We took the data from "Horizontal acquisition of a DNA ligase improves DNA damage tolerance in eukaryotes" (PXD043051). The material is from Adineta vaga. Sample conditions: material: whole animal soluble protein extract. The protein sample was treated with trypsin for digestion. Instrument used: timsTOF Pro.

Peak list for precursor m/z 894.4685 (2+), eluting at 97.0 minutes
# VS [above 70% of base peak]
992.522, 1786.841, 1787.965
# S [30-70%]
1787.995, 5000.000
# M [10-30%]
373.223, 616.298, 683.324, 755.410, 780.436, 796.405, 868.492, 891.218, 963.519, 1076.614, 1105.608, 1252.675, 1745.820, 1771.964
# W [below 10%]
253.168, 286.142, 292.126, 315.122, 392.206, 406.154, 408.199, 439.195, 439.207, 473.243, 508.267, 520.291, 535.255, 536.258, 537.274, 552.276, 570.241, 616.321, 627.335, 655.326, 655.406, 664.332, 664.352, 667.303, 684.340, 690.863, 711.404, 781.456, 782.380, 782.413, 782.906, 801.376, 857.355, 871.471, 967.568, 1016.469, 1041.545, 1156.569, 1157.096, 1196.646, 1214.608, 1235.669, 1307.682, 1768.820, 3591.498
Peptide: MIYQFLPDFLFTPR (confident, 99%)
Elemental formula: C88H126N18O20S
Precursor error: +6.0 ppm
Matched intensity: 28%
Bond coverage: 7 of 13
Precursor neutral mass: 1786.922 Da
Stretches of unproven order: M1-Y3, P7-D8, F9-L10, T12-R14
Peak identities:
373.223	y3
520.291	y4
780.436	y6
992.522	y8
1105.608	y9
1252.675	y10
690.863	y11++
408.199	b3
536.258	b4
683.324	b5
796.405	b6
1235.669	y10-NH3
655.326	a5
473.243	internal FLPD